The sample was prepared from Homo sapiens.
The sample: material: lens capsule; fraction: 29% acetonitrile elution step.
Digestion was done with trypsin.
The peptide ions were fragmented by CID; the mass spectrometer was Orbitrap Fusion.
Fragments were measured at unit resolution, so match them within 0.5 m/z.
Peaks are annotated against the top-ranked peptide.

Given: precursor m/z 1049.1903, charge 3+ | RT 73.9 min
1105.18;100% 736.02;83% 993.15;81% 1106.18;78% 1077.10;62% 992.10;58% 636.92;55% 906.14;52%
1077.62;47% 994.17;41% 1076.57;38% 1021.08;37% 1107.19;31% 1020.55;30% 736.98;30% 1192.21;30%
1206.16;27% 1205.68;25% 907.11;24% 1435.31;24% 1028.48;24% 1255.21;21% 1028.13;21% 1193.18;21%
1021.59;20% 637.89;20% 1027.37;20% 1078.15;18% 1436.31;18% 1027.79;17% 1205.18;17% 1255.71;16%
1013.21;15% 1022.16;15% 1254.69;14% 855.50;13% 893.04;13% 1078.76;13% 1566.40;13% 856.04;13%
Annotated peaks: 1105.18 (b8); 736.02 (y4); 993.15 (y7); 992.10 (b7); 636.92 (y3); 906.14 (y6); 1077.62 (y17 2+); 994.17 (y7 iso1); 1076.57 (b17 2+); 1021.08 (y16 2+); 736.98 (y4 iso1); 1192.21 (b9); 1205.68 (b20 2+); 907.11 (y6 iso1); 1435.31 (b11); 1255.21 (b21 2+); 1193.18 (b9 iso1); 637.89 (y3 iso1); 1436.31 (b11 iso1); 855.50 (y13 2+); 893.04 (b6); 1566.40 (b12)
Assignment: [+229.1629]-TGPC[+57.0215]FTVISN[+0.9840]QMC[+57.0215]QGQLSGIVC[+57.0215]TK[+229.1629]
Estimated confidence: 40%
Next best: [+229.1629]-TGPC[+57.0215]FTVISNQ[+0.9840]MC[+57.0215]QGQLSGIVC[+57.0215]TK[+229.1629], 30%; [+229.1629]-TGPC[+57.0215]FTVISNQMC[+57.0215]Q[+0.9840]GQLSGIVC[+57.0215]TK[+229.1629], 10%; [+229.1629]-TGPC[+57.0215]FTVISNQMC[+57.0215]QGQ[+0.9840]LSGIVC[+57.0215]TK[+229.1629], 5%
Observed mass: 3144.549 Da